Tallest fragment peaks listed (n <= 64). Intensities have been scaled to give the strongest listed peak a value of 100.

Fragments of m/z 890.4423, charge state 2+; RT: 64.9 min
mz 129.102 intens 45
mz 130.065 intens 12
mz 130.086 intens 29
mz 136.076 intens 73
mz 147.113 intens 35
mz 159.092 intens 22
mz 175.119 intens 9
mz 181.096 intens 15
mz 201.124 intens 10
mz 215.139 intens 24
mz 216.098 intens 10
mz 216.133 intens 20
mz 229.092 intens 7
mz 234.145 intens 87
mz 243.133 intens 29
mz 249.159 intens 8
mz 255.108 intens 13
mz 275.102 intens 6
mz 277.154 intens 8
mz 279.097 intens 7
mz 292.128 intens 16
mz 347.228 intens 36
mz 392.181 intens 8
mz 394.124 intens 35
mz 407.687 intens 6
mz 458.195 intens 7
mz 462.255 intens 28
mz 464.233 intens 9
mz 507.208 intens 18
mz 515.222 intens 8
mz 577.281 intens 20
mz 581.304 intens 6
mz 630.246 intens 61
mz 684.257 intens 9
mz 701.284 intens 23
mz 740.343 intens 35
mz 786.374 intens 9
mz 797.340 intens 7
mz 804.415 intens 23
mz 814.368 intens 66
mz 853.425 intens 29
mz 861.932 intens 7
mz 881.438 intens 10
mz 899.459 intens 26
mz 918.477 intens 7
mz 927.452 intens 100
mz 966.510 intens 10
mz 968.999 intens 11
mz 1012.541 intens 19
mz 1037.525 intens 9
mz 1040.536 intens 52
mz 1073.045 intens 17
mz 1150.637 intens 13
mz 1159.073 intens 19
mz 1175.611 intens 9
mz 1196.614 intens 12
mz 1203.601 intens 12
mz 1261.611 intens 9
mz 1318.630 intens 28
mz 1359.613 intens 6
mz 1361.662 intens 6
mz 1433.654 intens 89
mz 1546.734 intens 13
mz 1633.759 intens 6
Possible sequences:
1. [+57.0215]-DRGEDALIIYDDLSK (confidence 0.45)
2. DRGE[+57.0215]DALIIYDDLSK (confidence 0.15)
3. D[+57.0215]RGEDALIIYDDLSK (confidence 0.10)
4. DRGED[+57.0215]ALIIYDDLSK (confidence 0.10)
5. something unlisted (confidence 0.20)
Observed mass: 1778.870 Da
Ion assignments (top candidate): 927.452: b8; 1433.654: b12; 234.145: y2; 136.076: Imm-Y; 814.368: b7; 630.246: b5; 1040.536: b9; 129.102: y1-H2O; 347.228: y3; 740.343: y6; 147.113: y1; 394.124: internal YDD; 853.425: y7; 130.086: y1-NH3; 1318.630: b11; 462.255: y4; 899.459: a8; 804.415: y14^2+; 701.284: b6; 577.281: y5; 216.133: y2-H2O; 1012.541: a9; 507.208: internal IYDD; 1150.637: y10; 1546.734: b13; 1203.601: b10; 881.438: precursor-H2O^2+; 966.510: y8; 201.124: internal LS; 786.374: a7; 1175.611: a10; 684.257: b6-NH3; 464.233: b8^2+; 249.159: internal IY-CO; 277.154: internal IY; 515.222: b4; 392.181: internal IYD; 279.097: internal YD; 458.195: internal RGED; 797.340: b7-NH3; 1633.759: b14; 407.687: b7^2+

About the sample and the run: Taxon: Escherichia coli. Enzyme: trypsin. Precursors were fragmented using HCD; instrument: Q Exactive.